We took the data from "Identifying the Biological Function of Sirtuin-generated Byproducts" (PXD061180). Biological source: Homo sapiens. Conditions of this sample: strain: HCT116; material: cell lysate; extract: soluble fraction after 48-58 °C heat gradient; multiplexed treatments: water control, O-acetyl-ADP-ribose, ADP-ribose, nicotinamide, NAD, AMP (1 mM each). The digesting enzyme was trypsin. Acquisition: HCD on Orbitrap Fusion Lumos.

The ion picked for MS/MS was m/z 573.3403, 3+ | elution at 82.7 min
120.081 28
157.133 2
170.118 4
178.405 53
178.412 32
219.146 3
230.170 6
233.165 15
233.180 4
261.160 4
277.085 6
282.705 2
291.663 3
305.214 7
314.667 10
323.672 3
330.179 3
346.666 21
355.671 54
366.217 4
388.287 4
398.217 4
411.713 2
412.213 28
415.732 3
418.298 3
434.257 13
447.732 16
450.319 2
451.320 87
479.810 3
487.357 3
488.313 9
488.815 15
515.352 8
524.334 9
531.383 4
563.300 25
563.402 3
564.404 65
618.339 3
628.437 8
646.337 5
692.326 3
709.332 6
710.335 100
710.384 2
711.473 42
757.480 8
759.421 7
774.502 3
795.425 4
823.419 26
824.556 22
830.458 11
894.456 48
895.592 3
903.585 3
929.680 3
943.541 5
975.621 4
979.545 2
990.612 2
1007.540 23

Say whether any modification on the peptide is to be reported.
Yes. Modification list: a TMTpro tag on the N-terminus, oxidation on M3 and a TMTpro tag on K9.

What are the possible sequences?
1) (tmtpro)-EEM(ox)LALFLK(tmtpro) (confident)

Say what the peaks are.
120.081 -> imm F; 233.165 -> int. LF-CO; 261.160 -> int. LF; 277.085 -> int. EM(ox); 282.705 -> y2 2+; 305.214 -> whole tag; 434.257 -> b1; 451.320 -> y1; 563.300 -> b2; 564.404 -> y2; 646.337 -> b3-CH4SO; 692.326 -> b3-H2O; 710.335 -> b3; 711.473 -> y3; 759.421 -> b4-CH4SO; 795.425 -> a4; 823.419 -> b4; 824.556 -> y4; 830.458 -> b5-CH4SO; 894.456 -> b5; 895.592 -> y5; 943.541 -> b6-CH4SO; 979.545 -> a6; 1007.540 -> b6

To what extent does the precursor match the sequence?
The mass error is +0.5 ppm, as the calculated m/z is 573.3400.